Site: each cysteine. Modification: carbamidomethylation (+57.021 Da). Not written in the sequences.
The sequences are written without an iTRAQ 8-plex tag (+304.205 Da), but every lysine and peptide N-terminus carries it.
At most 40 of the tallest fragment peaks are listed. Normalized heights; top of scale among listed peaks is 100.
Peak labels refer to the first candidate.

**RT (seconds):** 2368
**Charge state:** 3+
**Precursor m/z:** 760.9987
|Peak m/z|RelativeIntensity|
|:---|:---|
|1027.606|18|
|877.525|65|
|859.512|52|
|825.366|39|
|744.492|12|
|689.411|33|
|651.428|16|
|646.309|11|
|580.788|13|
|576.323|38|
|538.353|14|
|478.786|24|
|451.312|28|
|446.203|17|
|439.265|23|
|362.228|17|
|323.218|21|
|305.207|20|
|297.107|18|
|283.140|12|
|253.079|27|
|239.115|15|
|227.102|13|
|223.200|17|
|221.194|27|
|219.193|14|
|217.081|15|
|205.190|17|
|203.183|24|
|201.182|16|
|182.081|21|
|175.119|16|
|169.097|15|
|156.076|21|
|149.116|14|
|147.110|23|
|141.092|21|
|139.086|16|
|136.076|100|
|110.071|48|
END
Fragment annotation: 136.08 (imm(Y)) | 110.07 (imm(H)) | 825.37 (b12++) | 182.08 (y1) | 297.11 (y2) | 580.79 (b8++) | 646.31 (b9++)
Assignment: THYGGPWGMNEDYATDY (0.80); else other (0.20)
Neutral mass: 2279.974 Da

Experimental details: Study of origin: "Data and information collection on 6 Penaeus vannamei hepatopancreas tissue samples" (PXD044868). organism=Penaeus vannamei. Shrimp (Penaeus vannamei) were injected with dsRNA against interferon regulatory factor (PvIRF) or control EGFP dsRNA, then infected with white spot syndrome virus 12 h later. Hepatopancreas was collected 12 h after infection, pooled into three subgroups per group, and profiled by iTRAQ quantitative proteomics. Experimental condition: material: hepatopancreas; treatment: white spot syndrome virus infection; time: 12 h post infection. The protease used was trypsin. Acquisition was done on Q Exactive HF.